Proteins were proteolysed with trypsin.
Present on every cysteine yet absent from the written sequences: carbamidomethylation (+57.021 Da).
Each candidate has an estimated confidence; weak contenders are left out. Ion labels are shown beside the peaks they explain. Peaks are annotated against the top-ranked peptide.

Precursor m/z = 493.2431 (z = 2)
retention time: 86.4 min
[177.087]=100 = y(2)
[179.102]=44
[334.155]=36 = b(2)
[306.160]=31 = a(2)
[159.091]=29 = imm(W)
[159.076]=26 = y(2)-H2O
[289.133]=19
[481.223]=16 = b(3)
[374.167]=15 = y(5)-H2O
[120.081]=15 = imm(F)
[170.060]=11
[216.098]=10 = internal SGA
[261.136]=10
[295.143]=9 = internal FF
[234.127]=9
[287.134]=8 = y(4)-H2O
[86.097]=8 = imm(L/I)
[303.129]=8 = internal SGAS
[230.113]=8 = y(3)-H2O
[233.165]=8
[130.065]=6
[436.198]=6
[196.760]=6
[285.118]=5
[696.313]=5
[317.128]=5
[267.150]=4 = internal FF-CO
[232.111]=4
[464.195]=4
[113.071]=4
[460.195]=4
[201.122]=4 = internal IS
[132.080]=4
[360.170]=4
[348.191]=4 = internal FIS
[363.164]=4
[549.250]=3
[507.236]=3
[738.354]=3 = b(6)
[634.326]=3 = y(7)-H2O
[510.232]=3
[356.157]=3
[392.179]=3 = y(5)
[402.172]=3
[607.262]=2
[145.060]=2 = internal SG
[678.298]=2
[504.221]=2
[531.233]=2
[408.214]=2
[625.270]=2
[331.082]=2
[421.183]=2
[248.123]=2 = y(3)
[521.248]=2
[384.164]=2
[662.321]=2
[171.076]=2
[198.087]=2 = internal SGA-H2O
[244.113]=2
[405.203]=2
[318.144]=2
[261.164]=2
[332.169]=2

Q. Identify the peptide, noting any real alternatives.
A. WFFISGASA
Match confidence: 0.99

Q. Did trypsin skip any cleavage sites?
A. None were missed.

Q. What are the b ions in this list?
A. b2, b3 and b6.